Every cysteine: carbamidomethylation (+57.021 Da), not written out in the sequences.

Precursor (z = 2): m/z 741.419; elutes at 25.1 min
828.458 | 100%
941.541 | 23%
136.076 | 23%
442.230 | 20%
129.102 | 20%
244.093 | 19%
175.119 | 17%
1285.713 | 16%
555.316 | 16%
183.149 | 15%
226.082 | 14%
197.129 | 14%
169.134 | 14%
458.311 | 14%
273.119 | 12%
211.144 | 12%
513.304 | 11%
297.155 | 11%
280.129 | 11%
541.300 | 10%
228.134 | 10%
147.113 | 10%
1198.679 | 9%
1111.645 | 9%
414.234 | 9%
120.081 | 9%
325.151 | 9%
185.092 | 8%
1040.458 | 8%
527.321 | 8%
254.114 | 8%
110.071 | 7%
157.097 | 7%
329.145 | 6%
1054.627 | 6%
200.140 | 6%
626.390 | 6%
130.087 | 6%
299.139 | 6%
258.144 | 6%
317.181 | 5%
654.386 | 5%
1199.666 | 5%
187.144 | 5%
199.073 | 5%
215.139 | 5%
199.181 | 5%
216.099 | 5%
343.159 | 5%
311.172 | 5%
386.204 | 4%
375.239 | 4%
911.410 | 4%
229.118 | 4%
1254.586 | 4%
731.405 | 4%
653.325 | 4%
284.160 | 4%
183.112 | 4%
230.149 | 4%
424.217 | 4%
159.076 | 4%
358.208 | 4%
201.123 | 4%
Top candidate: VPSSGLLPASDVAIR - 0.99
Modified residues: none
Theoretical neutral mass: 1480.8249 Da
Backbone bonds with an ion: 9 of 14
Precursor neutral mass: 1480.823 Da
Assignments: 157.097 int(PS-CO), 159.076 int(AS), 169.134 a2, 175.119 y1, 183.149 int(LP-CO), 185.092 int(PS), 197.129 b2, 211.144 int(LP), 258.144 int(SGL), 284.160 b3, 329.145 int(PSSG), 442.230 int(PSSGL), 458.311 y4, 513.304 a6, 541.300 b6, 555.316 int(PSSGLL), 626.390 a7, 654.386 b7, 731.405 y7, 828.458 y8, 941.541 y9, 1054.627 y10, 1111.645 y11, 1198.679 y12, 1285.713 y13

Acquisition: The enzyme used for digestion was trypsin. The data come from Q Exactive.